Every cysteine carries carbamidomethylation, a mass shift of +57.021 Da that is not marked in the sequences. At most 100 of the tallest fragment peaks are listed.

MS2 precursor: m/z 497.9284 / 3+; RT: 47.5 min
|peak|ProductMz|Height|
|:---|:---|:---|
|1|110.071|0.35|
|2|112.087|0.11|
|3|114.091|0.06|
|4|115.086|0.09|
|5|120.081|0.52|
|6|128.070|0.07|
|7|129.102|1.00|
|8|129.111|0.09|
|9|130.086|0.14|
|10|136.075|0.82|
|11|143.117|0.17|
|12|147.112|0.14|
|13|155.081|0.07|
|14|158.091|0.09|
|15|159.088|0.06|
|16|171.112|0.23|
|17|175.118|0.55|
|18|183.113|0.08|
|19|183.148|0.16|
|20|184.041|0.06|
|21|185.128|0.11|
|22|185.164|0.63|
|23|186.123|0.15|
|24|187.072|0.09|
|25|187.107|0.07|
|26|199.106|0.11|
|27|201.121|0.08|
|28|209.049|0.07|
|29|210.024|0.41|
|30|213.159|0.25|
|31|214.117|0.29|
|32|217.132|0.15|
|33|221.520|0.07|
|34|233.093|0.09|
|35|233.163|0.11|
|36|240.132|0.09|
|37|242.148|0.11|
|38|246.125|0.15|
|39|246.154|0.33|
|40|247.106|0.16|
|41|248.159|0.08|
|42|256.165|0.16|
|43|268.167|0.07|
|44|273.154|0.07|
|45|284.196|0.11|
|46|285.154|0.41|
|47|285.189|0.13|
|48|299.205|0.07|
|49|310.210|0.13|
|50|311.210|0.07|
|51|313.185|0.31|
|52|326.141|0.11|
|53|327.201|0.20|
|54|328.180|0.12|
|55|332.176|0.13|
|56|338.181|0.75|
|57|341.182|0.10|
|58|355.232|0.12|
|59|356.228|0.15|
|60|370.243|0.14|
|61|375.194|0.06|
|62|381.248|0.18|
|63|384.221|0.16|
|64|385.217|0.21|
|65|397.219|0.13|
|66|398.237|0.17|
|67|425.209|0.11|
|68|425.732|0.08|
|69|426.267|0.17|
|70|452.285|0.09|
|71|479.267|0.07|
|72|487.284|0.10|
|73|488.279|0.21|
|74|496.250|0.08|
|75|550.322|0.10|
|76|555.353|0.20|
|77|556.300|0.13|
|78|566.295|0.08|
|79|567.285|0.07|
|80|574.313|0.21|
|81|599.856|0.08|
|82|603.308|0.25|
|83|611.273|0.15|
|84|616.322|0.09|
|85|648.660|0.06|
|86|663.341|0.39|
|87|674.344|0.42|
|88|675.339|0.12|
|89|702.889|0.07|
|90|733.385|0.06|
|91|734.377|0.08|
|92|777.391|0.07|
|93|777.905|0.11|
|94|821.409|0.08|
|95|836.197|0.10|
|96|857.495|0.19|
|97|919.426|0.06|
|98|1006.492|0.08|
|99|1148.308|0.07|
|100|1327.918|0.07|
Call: KSATVSPFADLEAR
Reliability: 99%
Also possible: none
Monoisotopic mass: 1490.7729 Da; Precursor mass error: -6.4 ppm; Explained intensity: 19%; Bonds covered: 9 of 13; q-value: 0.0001; Source protein: Chromosomal partitioning protein ParB (parB, A0A0K2G720); Measured neutral mass: 1490.763 Da
Peak labels: {"y1": 175.118, "F immonium": 120.081, "y6": 674.344, "y2": 246.154, "y5": 603.308, "b6": 574.313, "y4": 488.279, "b6-H2O": 556.300, "R-NH3 immonium": 112.087, "b2-NH3": 199.106, "b5": 487.284, "y1-NH3": 158.091, "y7": 821.409, "y3": 375.194}

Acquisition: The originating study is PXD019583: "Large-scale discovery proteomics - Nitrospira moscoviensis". This one is from Nitrospira moscoviensis. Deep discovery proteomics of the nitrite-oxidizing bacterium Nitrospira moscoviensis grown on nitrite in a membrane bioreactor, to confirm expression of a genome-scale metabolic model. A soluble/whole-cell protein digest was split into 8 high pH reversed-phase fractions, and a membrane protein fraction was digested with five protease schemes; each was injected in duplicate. Experimental condition: run type: fraction series; strain: M-1; genome: NZ_CP011801.1; material: cells; medium: NOB mineral salts medium with nitrite; setting: membrane bioreactor, steady state; extract: soluble protein fraction, high pH reversed-phase fractionated; fraction: high pH fraction 4. The peptides result from digestion with trypsin. Measurements were performed with Q Exactive as the instrument.